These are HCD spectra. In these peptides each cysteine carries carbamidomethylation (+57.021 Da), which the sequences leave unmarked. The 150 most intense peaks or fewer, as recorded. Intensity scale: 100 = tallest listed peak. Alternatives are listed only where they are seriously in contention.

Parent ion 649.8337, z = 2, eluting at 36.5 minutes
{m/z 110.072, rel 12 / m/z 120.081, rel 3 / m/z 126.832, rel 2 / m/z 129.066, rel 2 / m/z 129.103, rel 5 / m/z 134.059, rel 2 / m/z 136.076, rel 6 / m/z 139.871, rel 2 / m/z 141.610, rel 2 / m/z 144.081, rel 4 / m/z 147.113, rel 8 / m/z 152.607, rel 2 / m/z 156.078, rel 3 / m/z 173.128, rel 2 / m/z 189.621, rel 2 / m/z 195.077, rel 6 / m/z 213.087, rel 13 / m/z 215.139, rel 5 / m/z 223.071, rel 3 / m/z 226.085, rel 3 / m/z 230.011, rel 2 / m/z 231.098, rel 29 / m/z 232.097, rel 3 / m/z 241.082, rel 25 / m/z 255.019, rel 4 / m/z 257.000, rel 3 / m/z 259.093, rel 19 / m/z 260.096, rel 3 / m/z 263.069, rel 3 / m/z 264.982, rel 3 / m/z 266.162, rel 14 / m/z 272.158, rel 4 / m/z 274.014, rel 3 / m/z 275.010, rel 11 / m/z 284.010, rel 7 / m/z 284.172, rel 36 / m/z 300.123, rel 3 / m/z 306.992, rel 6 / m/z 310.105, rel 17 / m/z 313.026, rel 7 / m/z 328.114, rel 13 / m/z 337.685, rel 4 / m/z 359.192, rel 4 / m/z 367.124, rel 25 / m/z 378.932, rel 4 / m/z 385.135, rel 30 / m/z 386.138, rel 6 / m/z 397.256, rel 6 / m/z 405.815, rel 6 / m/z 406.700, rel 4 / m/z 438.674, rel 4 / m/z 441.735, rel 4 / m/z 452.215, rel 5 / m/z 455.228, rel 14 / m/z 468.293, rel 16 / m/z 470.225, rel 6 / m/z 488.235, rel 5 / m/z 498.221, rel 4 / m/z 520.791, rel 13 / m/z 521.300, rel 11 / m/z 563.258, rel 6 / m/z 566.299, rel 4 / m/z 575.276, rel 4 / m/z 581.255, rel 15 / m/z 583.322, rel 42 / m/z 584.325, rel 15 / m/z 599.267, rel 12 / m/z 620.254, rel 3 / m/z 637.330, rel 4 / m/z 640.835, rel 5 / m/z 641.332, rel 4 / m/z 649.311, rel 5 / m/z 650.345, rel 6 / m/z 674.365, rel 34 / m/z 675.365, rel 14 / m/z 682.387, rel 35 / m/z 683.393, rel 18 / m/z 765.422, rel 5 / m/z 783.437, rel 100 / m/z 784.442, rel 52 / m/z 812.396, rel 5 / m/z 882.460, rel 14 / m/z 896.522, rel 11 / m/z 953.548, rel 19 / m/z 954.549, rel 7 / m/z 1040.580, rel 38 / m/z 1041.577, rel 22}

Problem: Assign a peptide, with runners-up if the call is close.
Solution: EESGLTVDALHK, 0.99

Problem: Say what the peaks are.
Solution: 147.113 y1, 284.172 y2, 397.256 y3, 468.293 y4, 583.322 y5, 682.387 y6, 783.437 y7, 896.522 y8, 953.548 y9, 1040.580 y10, 520.791 y10^2+, 259.093 b2, 129.103 y1-18, 266.162 y2-18, 566.299 y5-17, 765.422 y7-18, 241.082 b2-18, 328.114 b3-18, 385.135 b4-18, 498.221 b5-18, 599.267 b6-18, 231.098 a2, 640.835 parent-18^2+, 215.139 int LT, 359.192 int SGLT, 110.072 immonium H, 260.096 b2 isotope, 386.138 b4-18 isotope, 584.325 y5 isotope, 641.332 parent-18^2+ isotope, 683.393 y6 isotope, 784.442 y7 isotope, 954.549 y9 isotope, 1041.577 y10 isotope